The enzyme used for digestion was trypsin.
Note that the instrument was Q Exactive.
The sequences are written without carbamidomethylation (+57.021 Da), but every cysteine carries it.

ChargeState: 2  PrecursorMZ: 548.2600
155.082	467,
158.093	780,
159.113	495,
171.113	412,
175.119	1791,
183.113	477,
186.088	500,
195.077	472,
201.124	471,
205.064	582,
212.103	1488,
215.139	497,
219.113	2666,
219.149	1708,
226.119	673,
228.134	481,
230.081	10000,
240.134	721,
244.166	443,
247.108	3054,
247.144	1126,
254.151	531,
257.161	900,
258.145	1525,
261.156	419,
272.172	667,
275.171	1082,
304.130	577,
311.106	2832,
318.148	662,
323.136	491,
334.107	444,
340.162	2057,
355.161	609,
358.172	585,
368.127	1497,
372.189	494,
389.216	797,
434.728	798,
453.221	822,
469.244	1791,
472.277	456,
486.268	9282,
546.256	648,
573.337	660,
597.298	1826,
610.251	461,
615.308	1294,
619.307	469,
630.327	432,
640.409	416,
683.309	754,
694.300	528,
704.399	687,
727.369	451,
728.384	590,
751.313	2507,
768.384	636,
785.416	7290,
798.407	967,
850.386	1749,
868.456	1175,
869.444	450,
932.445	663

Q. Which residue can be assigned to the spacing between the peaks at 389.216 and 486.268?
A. The distance between the peaks is 97.052, which fits the residue mass of proline (P), 97.053.

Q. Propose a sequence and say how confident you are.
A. {"YM(ox)GLEPNQK": "99%"}

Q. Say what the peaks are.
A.
275.171  y2
389.216  y3
486.268  y4
615.308  y5
728.384  y6
785.416  y7
932.445  y8
311.106  b2
368.127  b3
610.251  b5
257.161  y2-H2O
258.145  y2-NH3
372.189  y3-NH3
469.244  y4-NH3
597.298  y5-H2O
768.384  y7-NH3
868.456  y8-CH4SO
247.108  b2-CH4SO
304.130  b3-CH4SO
546.256  b5-CH4SO
318.148  int(M(ox)GL)
340.162  int(PNQ)

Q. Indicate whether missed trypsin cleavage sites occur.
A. No.

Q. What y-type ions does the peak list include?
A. y2, y3, y4, y5, y6, y7 and y8.

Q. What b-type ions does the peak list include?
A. b2, b3 and b5.

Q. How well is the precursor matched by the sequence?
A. Error in ppm: -1.1 (calculated m/z 548.2606).